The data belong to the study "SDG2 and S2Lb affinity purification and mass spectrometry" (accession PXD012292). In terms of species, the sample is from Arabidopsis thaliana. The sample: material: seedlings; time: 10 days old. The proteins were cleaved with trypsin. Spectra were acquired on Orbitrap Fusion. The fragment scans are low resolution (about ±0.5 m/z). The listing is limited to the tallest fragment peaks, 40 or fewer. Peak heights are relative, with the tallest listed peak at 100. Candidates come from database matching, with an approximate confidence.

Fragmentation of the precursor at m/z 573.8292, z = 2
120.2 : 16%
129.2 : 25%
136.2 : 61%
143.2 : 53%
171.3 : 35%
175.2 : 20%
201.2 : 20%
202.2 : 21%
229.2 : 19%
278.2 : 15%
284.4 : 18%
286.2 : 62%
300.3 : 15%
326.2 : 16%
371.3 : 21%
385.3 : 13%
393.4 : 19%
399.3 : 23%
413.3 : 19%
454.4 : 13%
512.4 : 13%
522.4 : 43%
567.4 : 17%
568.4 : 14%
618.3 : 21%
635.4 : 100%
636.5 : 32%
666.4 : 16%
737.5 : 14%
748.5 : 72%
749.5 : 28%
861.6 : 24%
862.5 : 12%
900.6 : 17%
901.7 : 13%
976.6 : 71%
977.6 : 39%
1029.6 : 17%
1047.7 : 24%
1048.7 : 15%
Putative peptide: VADLLLEFAR
Confidence: 99%
PTMs: none | Calculated mass: 1145.6445 Da | Explained intensity: 70% | Observed mass: 1145.644 Da | Order not shown by the fragments: F8-A9
Assignments: 120.2: Imm-F, 143.2: a2+, 171.3: b2+, 175.2: y1+, 229.2: y2-NH3+, 286.2: b3+, 371.3: a4+, 393.4: y3+, 399.3: b4+, 512.4: b5+, 522.4: y4+, 618.3: y5-NH3+, 635.4: y5+, 636.5: y5+ isotope, 748.5: y6+, 749.5: y6+ isotope, 861.6: y7+, 862.5: y7+ isotope, 976.6: y8+, 977.6: y8+ isotope, 1029.6: y9-H2O+, 1047.7: y9+, 1048.7: y9+ isotope